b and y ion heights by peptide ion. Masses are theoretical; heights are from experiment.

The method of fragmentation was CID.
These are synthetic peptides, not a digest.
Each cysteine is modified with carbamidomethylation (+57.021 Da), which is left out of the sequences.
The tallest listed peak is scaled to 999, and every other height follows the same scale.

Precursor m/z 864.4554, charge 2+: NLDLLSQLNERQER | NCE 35
343.161	50	b3
432.220	50	y3
456.245	30	b4
569.329	20	b5
580.294	20	y9++
588.321	80	y4
636.836	30	y10++
693.378	999	y11++
750.892	80	y12++
807.434	10	y13++
831.407	20	y6
897.504	10	b8
944.491	10	y7
1140.589	30	b10
1159.581	20	y9
1296.691	30	b11
1553.792	90	b13

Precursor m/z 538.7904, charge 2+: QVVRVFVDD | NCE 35
228.134	100	b2
249.072	999	y2
327.203	67	b3
348.140	416	y3
365.224	67	b6++
414.758	200	b7++
425.227	67	y7++
472.272	932	b8++
474.761	50	y8++
483.304	133	b4
495.209	466	y4
582.372	200	b5
594.277	117	y5
729.441	433	b6
750.378	233	y6
828.509	799	b7
849.446	483	y7
943.536	50	b8
948.515	17	y8

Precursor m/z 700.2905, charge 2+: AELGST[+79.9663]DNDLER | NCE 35
201.087	20	b2
304.162	50	y2
314.171	60	b3
371.193	60	b4
417.246	80	y3
458.225	20	b5
515.198	10	y8++
532.273	60	y4
543.709	30	y9++
600.251	999	y10++
639.239	10	b6
646.315	100	y5
664.772	30	y11++
754.266	50	b7
761.342	90	y6
868.308	20	b8
942.356	60	y7
983.335	30	b9
1029.388	80	y8
1086.410	240	y9
1096.419	20	b10
1199.494	30	y10
1225.462	20	b11